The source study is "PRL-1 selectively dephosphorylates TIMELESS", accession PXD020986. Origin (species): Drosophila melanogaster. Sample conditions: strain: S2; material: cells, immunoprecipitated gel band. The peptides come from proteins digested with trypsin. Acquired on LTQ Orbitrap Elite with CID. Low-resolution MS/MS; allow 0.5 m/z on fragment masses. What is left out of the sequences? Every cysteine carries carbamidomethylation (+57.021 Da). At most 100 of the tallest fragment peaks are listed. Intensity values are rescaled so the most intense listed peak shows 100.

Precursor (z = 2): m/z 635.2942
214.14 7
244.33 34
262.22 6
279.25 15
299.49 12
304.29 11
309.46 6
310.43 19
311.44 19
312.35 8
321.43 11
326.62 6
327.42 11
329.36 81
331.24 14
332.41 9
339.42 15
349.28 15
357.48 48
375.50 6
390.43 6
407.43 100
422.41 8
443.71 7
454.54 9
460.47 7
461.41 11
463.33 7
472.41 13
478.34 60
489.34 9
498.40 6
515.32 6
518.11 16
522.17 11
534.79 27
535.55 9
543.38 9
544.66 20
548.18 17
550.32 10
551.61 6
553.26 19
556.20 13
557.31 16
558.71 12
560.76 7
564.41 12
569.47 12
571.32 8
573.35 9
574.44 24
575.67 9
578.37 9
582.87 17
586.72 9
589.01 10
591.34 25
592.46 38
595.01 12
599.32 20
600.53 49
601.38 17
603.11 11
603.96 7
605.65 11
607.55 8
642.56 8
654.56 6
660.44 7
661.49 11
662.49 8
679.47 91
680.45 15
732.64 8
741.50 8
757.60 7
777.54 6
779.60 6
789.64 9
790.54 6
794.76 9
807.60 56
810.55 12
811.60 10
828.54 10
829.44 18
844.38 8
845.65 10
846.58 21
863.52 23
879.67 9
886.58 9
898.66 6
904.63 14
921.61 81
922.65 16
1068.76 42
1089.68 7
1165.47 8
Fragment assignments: y(2) = 310.43, a(3) = 321.43, b(3)-H2O = 331.24, b(3) = 349.28, y(3)-NH3 = 390.43, y(3) = 407.43, y(4)-H2O = 460.47, y(4)-NH3 or y(8)^2+ = 461.41, b(4) = 463.33, y(4) = 478.34, b(5)-H2O = 573.35, b(5)-NH3 or y(5)-H2O = 574.44, y(10)^2+ = 578.37, b(5) = 591.34, y(5) = 592.46, b(6)-H2O = 660.44, b(6)-NH3 or y(6)-H2O = 661.49, y(6) = 679.47, y(6) 13C = 680.45, y(7) = 807.60, b(8)-NH3 = 846.58, b(8) = 863.52, y(8) = 921.61, y(8) 13C = 922.65, y(9) = 1068.76
Match: NSFNQSNAPYK, 99%
Modifications: none | Error: -3.7 ppm | Cleavages seen: 9 of 10 | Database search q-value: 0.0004 | Residues whose order the peaks leave open: Y10-K11